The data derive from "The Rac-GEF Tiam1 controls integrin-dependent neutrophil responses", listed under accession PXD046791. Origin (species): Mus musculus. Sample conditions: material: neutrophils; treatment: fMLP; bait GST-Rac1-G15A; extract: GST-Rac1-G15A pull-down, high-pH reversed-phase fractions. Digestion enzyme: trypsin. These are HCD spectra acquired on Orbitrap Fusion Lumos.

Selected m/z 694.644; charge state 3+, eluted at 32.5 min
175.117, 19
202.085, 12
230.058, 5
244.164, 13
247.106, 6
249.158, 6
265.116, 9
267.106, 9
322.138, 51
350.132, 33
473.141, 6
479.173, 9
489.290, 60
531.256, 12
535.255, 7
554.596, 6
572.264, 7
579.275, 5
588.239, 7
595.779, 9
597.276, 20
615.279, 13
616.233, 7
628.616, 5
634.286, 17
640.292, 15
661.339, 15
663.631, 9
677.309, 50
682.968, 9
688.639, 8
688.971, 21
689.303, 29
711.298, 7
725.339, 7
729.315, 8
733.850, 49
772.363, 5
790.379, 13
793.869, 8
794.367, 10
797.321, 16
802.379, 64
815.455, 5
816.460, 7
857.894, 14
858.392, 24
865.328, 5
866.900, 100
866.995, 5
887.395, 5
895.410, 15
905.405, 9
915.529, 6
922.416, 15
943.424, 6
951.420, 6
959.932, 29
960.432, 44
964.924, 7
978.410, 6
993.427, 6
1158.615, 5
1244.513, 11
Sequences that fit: {"YE(cam)EHLYERDEGDKWR": "80%", "(cam)-YEEHLYERDEGDKWR": "10%", "something else": "10%"}
Positional isomers that this scan does not fully resolve.
Taxon: Schistosoma japonicum
Neutral mass: 2080.910 Da
Identified fragments, assuming the first: y(1) 175.117, internal EH 267.106, a(2) 322.138, b(2) 350.132, b(3) 479.173, y(3) 489.290, y(8)++ 531.256, y(12)+++ 535.255, a(4) 588.239, y(9)++ 595.779, b(4) 616.233, y(14)+++ 640.292, y(5) 661.339, y(10)++ 677.309, prec-H2O+++ 688.639, prec-NH3+++ 688.971, prec-NH3+++ 13C 689.303, b(10)++ 711.298, y(11)-NH3++ 725.339, b(5) 729.315, y(11)++ 733.850, y(6)-H2O 772.363, y(6) 790.379, y(12)-NH3++ 793.869, y(12)-NH3++ 13C 794.367, b(12)++ 797.321, y(12)++ 802.379, y(13)-H2O++ 857.894, y(13)-NH3++ 858.392, y(13)++ 866.900, y(7)-H2O 887.395, y(7) 905.405, y(14)-NH3++ 951.420, y(14)++ 959.932, y(14)++ 13C 960.432